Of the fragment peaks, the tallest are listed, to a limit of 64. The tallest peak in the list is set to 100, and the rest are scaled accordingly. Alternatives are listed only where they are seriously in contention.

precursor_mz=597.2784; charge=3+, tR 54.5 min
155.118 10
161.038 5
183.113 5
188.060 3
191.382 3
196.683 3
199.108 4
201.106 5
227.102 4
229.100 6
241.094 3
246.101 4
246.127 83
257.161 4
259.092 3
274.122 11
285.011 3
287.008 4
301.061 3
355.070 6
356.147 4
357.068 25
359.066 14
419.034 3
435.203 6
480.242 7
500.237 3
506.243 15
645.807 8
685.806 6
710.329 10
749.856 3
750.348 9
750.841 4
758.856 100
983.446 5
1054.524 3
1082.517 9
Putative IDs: {"C(cam)LPEEVNREEVC(cam)QK": 0.90}
Modifications: carbamidomethylation on C1 and carbamidomethylation on C12 | Calculated mass: 1788.8135 Da | Bonds covered: 4 of 13 | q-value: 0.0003 | From protein: Reverse gyrase 1 (rgy1, O67037) | Residues: 31-44 | Species: Aquifex aeolicus | Observed mass: 1788.813 Da
Ion assignments:
y12++	758.856
a2	246.127
y12+++	506.243
b2	274.122
y11++	710.329
y12-NH3++	750.348
y10++	645.807
y3	435.203
int. PE-CO	199.108
int. PEE	356.147
y2-H2O	257.161
int. PE	227.102
y12-H2O++	749.856
int. EE	259.092

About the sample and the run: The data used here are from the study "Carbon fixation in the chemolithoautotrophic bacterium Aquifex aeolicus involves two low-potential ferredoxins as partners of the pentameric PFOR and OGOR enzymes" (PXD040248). Species sampled: Aquifex aeolicus. Sample details: strain: VF5; material: cells; medium: SME mineral medium with H2/CO2 and thiosulfate; time: late exponential phase; extract: soluble fraction. Cleavage enzyme: trypsin. Tandem mass spectra were obtained on Q Exactive by means of HCD fragmentation.